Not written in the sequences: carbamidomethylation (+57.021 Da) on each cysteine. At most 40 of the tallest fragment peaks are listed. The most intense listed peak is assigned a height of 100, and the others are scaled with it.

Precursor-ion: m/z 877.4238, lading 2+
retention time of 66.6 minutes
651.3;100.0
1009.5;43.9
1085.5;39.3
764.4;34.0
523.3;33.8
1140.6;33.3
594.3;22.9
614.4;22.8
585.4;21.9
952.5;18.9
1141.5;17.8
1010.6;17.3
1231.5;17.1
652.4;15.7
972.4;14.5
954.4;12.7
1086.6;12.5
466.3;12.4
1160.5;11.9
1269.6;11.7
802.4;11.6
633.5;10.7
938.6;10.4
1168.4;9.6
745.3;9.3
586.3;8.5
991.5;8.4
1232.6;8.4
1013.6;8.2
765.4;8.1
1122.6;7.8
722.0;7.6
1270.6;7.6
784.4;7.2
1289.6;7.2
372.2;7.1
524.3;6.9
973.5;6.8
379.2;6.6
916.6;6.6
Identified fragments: y3 +FGR 379.2 | y4 +S 466.3 | y5 +G 523.3 | y6 +A 594.3 | y7 +G 651.3 | y8 +L 764.4 | y10 +ST 952.5 | y11 +G 1009.5 | y12 +M 1140.6 | y13 +E 1269.6 | b3 +[Acetyl]-LTD 372.2 | b5 +LE 614.4 | b6 +M 745.3 | b7 +G 802.4 | b11 1160.5 | b12 +A 1231.5 | y11-H2O 991.5 | y12-H2O 1122.6 | b7-H2O 784.4 | b9-H2O 972.4 | b10-H2O 1085.5 | y5 M+1 524.3 | y7 M+1 652.4 | y8 M+1 765.4 | y11 M+1 1010.6 | b10-H2O M+1 1086.6 | y12 M+1 1141.5 | b12 M+1 1232.6
Best hit: [Acetyl]-LTDLEMGSTLGAGSFGR [strong]
Formula: C74H120N20O27S; Error: -1.3 ppm; Share of listed intensity explained: 83%; Precursor neutral mass: 1752.833 Da

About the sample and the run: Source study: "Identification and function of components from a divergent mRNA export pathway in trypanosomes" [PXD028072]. The sample was prepared from Trypanosoma cruzi Dm28c. Sample conditions: strain: Dm28c; treatment: pull-down bait TcSub2. Digest: trypsin. These spectra were measured on LTQ Orbitrap XL ETD. MS2 resolution: low (0.5 m/z tolerance).